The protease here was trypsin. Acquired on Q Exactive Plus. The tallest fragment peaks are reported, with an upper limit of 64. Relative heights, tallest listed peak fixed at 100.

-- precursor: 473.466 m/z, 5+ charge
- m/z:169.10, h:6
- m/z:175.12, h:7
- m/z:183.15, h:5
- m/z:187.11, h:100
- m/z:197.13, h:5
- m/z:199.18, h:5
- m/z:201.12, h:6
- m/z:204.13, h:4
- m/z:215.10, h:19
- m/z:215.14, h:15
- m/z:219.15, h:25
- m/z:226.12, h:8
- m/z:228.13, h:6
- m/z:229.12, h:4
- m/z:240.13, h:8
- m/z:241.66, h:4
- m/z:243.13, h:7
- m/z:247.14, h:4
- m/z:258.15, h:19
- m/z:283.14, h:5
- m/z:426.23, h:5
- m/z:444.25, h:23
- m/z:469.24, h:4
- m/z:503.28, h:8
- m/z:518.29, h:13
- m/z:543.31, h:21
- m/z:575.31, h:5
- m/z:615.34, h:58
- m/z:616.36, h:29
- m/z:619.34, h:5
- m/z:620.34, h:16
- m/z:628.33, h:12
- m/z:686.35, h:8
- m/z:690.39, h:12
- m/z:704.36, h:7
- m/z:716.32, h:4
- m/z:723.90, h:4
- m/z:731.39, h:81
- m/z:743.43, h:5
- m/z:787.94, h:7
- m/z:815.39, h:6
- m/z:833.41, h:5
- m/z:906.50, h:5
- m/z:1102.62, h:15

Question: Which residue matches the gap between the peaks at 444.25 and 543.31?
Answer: gap=99.06; residue=valine (V); residue mass=99.07

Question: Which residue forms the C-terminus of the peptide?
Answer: K, lysine.

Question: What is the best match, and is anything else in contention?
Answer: KESVVFVQTDKPVYKPGQSVK - 0.99

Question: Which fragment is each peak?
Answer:
b2-H2O	240.13
b2	258.15
internal PGQ	283.14
b4-H2O	426.23
b4	444.25
internal PGQSV	469.24
y5	518.29
b5	543.31
y6	615.34
b6	690.39
y13++	723.90
y7	743.43
y14++	787.94
y8	906.50
y10	1102.62

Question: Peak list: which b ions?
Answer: b2, b4, b5 and b6.